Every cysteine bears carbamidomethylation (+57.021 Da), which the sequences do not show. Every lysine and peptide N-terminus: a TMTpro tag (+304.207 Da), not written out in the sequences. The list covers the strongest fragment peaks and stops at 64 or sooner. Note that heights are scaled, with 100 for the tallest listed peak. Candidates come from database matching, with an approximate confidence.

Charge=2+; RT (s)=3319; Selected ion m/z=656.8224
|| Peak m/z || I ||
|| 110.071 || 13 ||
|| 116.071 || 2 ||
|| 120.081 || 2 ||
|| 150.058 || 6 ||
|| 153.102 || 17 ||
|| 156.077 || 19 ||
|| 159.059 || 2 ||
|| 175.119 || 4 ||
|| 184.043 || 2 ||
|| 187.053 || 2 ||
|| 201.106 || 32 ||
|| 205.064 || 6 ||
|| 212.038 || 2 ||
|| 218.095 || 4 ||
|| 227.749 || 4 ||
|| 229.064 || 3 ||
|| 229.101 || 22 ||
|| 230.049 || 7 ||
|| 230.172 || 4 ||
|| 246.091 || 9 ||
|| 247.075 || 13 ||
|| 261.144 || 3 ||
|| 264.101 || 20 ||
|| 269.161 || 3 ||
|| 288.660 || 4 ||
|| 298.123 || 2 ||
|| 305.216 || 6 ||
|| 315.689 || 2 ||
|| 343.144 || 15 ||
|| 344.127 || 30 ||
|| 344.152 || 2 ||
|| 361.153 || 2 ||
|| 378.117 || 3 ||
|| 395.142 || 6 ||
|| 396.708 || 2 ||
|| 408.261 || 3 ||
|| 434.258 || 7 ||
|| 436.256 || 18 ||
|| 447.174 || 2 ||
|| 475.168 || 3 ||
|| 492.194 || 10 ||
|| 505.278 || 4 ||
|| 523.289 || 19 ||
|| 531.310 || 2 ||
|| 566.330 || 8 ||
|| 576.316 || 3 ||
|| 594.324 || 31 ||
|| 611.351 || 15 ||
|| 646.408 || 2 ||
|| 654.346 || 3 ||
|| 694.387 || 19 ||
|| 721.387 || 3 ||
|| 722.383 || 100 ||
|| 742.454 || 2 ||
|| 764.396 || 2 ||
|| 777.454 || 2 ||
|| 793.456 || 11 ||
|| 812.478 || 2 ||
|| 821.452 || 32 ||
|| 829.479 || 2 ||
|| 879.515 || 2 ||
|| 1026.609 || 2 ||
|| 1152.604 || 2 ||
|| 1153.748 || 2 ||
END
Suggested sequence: MSAQVPMNM - secure
PTMs: only the fixed ones
Monoisotopic mass: 1311.6310 Da
Matched intensity: 67%
Bond coverage: 8 of 8
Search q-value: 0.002
Observed mass: 1311.630 Da
Residues the ladder does not order: none
Interpreted peaks: 150.058 -> y1+ +M | 264.101 -> y2+ +N | 395.142 -> y3+ +M | 492.194 -> y4+ +P | 436.256 -> b1+ +M | 523.289 -> b2+ +S | 594.324 -> b3+ +A | 722.383 -> b4+ +Q | 821.452 -> b5+ +V | 246.091 -> y2-H2O+ | 247.075 -> y2-NH3+ | 378.117 -> y3-NH3+ | 475.168 -> y4-NH3+ | 505.278 -> b2-H2O+ | 576.316 -> b3-H2O+ | 408.261 -> a1+ | 566.330 -> a3+ | 694.387 -> a4+ | 793.456 -> a5+ | 201.106 -> int(PM-CO) | 229.101 -> int(PM) | 343.144 -> int(PMN) | 305.216 -> whole tag

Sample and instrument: Sample origin: Homo sapiens. The sample: material: cells. Digestion: trypsin. Precursor fragmentation: HCD.